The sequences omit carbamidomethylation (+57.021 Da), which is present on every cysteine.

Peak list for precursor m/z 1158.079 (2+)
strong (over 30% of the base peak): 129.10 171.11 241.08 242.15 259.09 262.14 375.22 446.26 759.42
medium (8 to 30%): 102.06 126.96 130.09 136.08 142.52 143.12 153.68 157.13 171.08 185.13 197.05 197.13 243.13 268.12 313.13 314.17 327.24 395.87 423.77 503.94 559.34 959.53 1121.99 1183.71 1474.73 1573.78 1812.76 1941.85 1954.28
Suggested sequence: VAALEEEVEEEQSLAELALDK
Confidence: near certain, 99%
Could also be: n/a
Cleavages seen: 8 of 20 | Species: Brugia malayi | Neutral mass: 2314.143 Da
Explained peaks: y2 (262.14), y3 (375.22), y4 (446.26), y5 (559.34), y7 (759.42), y13 (1474.73), b2 (171.11), b3 (242.15), y1-H2O (129.10), y1-NH3 (130.09), a2 (143.12), internal-AL-CO (157.13), internal-AL (185.13), internal-EE-H2O (241.08), internal-LE (243.13), internal-EE (259.09), internal-ALE (314.17), immonium E (102.06)

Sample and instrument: The sample analysed here came from Brugia malayi. Experimental condition: material: whole worms; time: adult male; treatment: PNGase F deglycosylation in 18O water; extract: total tryptic peptides (no enrichment). The digest was prepared with trypsin. The instrument was Q Exactive.